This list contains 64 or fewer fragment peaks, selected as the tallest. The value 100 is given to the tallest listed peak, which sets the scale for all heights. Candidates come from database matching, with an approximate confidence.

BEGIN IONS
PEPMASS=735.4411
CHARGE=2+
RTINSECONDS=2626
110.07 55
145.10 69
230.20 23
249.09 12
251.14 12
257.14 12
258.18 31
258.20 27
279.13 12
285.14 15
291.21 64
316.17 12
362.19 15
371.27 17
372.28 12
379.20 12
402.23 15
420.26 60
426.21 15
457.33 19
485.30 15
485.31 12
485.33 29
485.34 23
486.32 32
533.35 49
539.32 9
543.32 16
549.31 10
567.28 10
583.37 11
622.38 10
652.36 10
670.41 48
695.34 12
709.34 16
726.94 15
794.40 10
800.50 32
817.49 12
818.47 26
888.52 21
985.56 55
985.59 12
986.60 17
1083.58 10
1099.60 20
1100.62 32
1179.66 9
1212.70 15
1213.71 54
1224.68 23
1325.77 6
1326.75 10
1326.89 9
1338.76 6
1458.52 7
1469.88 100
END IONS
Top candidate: [iTRAQ4plex]-IINPAFHLEK[iTRAQ4plex] (very likely); alternatively [iTRAQ4plex]-IINPAFHIEK[iTRAQ4plex] (long shot)
PTMs: an iTRAQ 4-plex tag on the N-terminus and an iTRAQ 4-plex tag on K10
Chemical formula: C64[13C]6H112N16[15N]2O16
Theoretical neutral mass: 1468.8646 Da
Explained intensity: 39%
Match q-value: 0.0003
Precursor neutral mass: 1468.868 Da
Stretches of unproven order: none
Fragment annotation (first sequence): 291.21: y1 | 316.17: PAF internal | 420.26: y2 | 457.33: a3 | 485.31: b3 | 533.35: y3 | 670.41: y4 | 726.94: prec-NH3²⁺ | 817.49: y5 | 888.52: y6 | 985.56: y7 | 1099.60: y8 | 1179.66: b9 | 1212.70: y9 | 1469.88: prec

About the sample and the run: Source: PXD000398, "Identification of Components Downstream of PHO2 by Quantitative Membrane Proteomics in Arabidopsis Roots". Species of origin: Arabidopsis thaliana. Sample details: material: root; fraction: SCX fraction 48. Digestion: trypsin. The instrument used was TripleTOF 5600.